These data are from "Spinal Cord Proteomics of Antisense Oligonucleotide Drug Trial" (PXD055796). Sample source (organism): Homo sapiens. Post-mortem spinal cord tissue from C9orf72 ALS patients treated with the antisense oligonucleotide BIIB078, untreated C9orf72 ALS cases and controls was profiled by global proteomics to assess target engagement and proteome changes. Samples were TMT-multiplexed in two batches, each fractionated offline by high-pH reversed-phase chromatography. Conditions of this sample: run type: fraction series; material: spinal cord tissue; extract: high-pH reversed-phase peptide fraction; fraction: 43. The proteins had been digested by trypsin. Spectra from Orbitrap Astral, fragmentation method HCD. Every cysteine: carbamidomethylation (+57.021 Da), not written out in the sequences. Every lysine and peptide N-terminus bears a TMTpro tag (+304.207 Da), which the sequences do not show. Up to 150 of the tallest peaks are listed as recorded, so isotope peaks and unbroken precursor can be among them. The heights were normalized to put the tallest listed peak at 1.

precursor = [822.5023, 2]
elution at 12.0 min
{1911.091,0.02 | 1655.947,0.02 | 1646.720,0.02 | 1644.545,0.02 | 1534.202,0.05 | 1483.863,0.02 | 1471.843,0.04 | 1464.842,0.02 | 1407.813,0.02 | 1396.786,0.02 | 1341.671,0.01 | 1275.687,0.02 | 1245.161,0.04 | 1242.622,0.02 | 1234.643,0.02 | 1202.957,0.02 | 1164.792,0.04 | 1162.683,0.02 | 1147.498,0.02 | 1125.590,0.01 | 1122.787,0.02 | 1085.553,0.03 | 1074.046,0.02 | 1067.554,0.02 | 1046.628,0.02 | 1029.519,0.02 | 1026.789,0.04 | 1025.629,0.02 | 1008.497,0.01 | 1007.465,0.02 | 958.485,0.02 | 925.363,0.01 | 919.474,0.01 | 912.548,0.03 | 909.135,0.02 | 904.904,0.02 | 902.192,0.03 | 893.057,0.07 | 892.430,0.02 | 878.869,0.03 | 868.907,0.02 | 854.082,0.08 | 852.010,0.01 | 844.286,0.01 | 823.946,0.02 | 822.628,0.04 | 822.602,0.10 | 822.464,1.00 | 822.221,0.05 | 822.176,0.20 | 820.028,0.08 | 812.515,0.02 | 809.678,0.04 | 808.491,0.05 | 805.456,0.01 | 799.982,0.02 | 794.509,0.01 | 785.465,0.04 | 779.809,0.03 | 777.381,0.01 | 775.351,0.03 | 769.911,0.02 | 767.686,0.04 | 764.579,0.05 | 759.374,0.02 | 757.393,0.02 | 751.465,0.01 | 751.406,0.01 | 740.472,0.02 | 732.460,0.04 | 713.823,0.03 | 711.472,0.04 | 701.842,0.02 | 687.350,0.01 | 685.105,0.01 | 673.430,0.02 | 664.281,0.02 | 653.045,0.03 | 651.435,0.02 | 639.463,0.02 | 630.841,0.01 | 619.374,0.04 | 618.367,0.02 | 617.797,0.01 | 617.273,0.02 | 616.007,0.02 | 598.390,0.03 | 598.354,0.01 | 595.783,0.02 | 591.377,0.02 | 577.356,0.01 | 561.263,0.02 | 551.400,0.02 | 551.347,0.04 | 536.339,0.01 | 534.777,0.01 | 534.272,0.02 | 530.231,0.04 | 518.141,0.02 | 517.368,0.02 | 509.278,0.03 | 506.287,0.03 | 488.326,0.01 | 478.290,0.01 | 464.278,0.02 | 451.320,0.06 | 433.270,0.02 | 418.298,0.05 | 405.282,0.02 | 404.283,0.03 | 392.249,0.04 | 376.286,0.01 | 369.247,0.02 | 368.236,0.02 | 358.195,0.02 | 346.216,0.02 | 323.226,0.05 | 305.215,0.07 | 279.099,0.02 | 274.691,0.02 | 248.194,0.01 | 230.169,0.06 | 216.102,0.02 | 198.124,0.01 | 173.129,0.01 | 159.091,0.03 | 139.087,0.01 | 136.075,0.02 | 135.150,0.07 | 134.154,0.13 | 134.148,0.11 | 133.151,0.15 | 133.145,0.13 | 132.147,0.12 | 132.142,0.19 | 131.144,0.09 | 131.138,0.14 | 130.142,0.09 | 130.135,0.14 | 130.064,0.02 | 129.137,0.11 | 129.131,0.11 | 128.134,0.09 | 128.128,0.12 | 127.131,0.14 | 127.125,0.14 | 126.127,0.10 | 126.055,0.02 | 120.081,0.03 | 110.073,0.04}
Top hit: SNIISNLFK
P(correct): 0.99
Alternative assignments: none in contention
Formula: C63[13C]14H128N14[15N]4O20; Theoretical neutral mass: 1642.9903 Da; Precursor error: -0.2 ppm; Share of listed intensity explained: 40%; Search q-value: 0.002; Measured neutral mass: 1642.990 Da; Order taken from the database: S5-N6
Peak annotations:
120.08,F immonium
126.13,tag reporter
127.13,tag reporter
127.13,tag reporter
128.13,tag reporter
128.13,tag reporter
129.13,tag reporter
129.14,tag reporter
130.14,tag reporter
130.14,tag reporter
131.14,tag reporter
131.14,tag reporter
132.14,tag reporter
132.15,tag reporter
133.15,tag reporter
133.15,tag reporter
134.15,tag reporter
134.15,tag reporter
135.15,tag reporter
305.22,tag ion
392.25,b1
451.32,y1
478.29,a2
506.29,b2
591.38,a3
598.39,y2
618.37,y8-17^2
619.37,b3
711.47,y3
732.46,b4
808.49,y4-17
912.55,y5
1025.63,y6
1046.63,b7